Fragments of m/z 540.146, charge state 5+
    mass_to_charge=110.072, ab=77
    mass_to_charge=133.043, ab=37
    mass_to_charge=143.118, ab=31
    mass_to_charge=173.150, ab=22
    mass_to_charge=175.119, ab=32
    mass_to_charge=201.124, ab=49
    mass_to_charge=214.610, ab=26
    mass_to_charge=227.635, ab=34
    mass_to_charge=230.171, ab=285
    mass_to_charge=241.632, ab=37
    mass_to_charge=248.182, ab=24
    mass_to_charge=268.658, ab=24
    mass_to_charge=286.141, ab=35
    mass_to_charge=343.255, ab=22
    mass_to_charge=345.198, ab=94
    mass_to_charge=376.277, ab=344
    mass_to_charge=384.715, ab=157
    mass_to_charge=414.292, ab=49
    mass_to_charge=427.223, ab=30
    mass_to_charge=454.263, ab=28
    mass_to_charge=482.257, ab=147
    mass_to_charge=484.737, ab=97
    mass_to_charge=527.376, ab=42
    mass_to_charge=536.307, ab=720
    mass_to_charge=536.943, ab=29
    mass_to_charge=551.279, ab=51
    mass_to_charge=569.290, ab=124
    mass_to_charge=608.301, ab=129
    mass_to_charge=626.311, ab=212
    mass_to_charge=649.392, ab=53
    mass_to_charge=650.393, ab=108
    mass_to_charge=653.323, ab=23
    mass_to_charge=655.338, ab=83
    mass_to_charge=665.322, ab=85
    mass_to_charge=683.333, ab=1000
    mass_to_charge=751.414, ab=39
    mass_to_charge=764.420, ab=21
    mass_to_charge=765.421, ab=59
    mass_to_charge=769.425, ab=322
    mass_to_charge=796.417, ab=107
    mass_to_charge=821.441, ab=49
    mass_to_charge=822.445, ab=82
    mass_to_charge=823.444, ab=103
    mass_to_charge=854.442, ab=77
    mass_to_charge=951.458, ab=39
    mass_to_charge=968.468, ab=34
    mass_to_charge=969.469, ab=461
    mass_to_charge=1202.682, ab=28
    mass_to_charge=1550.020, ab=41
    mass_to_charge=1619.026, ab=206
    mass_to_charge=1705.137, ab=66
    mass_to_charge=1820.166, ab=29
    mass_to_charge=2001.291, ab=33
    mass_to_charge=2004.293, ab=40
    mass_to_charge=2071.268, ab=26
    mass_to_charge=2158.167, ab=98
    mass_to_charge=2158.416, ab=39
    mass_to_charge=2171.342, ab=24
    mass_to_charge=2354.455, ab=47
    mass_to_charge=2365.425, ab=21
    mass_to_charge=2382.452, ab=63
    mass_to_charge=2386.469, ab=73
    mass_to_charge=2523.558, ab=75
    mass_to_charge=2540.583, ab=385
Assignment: (+229.16)-IAIVNHDK(+229.16)C(+57.02)K(+229.16)PK(+229.16)K(+229.16), probability 0.90
PTMs: a TMT 6/10/11-plex tag on the N-terminus, a TMT 6/10/11-plex tag on K8, carbamidomethylation on C9, a TMT 6/10/11-plex tag on K10, a TMT 6/10/11-plex tag on K12 and a TMT 6/10/11-plex tag on K13; Chemical formula: C108[13C]20H219N26[15N]5O28S; Explained intensity: 15%; Backbone bonds with an ion: 7 of 12; Protein: ATP-binding cassette sub-family E member 1 (ABCE1, P61221); Order not fixed by the main ion series: N5-H6, K8-K12
What each peak is:
376.277: y1
230.171: cleaved tag
110.072: imm(H)
1705.137: y6
414.292: b2
2354.455: y12
527.376: b3
133.043: imm(C(cam))
1820.166: y7
2071.268: y9
343.255: b1

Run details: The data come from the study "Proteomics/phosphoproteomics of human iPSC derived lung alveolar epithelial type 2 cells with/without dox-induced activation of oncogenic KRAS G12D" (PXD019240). This one is from Homo sapiens. Sample conditions: strain: iPSC line with NKX2-1 GFP and SFTPC tdTomato reporters; material: iPSC-derived alveolar epithelial type 2 cells; genotype: doxycycline-inducible KRAS G12D in AAVS1; extract: whole proteome; tmt mix: doxycycline vs vehicle. The protease used was trypsin. Spectra from Q Exactive HF-X. The software merged each recognised isotope cluster into one peak at charge 1.